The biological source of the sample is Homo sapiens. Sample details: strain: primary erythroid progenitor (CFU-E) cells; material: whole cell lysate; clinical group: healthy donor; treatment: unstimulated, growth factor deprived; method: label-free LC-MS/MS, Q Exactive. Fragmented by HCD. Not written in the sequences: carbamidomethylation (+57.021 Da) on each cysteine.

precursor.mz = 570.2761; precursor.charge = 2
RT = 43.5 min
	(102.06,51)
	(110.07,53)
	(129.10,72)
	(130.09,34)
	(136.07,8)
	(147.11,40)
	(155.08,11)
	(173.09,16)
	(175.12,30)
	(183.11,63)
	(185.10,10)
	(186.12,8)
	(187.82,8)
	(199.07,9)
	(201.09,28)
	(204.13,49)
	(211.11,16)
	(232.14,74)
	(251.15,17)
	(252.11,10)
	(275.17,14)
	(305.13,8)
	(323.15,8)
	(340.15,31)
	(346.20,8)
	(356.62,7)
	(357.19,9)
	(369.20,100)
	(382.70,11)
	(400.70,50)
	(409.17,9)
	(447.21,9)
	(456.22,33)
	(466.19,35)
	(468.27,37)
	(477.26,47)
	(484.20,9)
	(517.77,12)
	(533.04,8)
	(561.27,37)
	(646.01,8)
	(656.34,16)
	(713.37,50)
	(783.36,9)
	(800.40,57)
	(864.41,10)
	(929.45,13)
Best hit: (pyro)-QVESGSTVHGR
Confidence: 99%
Elemental formula: C46H74N16O18; Precursor mass error: +0.8 ppm; Matched intensity: 62%; From protein: Filaggrin-2 (FLG2, Q5D862); Position in protein: 1225-1235; Protein's organism: Homo sapiens; Measured neutral mass: 1138.538 Da; Order taken from the database: Q1-V2, S6-T7
Annotated peaks:
102.06  imm(E)
110.07  imm(H)
175.12  y1
183.11  a2
211.11  b2
232.14  y2
340.15  b3
357.19  y7++
369.20  y3
400.70  y8++
409.17  b4-H2O
456.22  y9-H2O++
466.19  b5-H2O
468.27  y4
484.20  b5
561.27  precursor-H2O++
656.34  y6
713.37  y7
800.40  y8
929.45  y9